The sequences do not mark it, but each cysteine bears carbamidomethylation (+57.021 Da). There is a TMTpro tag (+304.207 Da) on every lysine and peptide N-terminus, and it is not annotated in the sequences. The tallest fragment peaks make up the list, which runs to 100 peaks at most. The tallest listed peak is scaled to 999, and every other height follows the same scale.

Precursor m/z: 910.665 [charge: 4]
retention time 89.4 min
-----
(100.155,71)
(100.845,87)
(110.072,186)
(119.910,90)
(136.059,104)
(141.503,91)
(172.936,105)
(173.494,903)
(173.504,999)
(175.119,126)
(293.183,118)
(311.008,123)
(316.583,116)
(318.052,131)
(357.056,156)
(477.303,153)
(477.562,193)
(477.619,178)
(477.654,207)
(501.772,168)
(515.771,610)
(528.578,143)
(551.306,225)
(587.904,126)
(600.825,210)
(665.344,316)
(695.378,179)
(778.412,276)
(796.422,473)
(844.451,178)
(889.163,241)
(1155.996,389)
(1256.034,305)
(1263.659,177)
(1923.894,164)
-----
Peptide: TAMSTPHVAEPAENEHDEQDENGAEASAELR [strong]
PTMs: only the fixed ones
Molecular formula: C142[13C]7H232N42[15N]2O60S
Theoretical neutral mass: 3638.6352 Da
Backbone bonds with an ion: 8 of 30
Observed mass: 3638.631 Da
Peak labels:
110.072,imm H
175.119,y1+
477.303,b2+
515.771,b7++
600.825,b9++
665.344,b10++
695.378,b4+
778.412,b5-H2O+
796.422,b5+
1155.996,y21++
1256.034,y23++

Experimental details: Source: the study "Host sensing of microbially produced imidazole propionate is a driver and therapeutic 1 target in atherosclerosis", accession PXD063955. The sample is from Mus musculus. The peptides result from digestion with trypsin. The peptide ions were fragmented by HCD; the mass spectrometer was Orbitrap Fusion.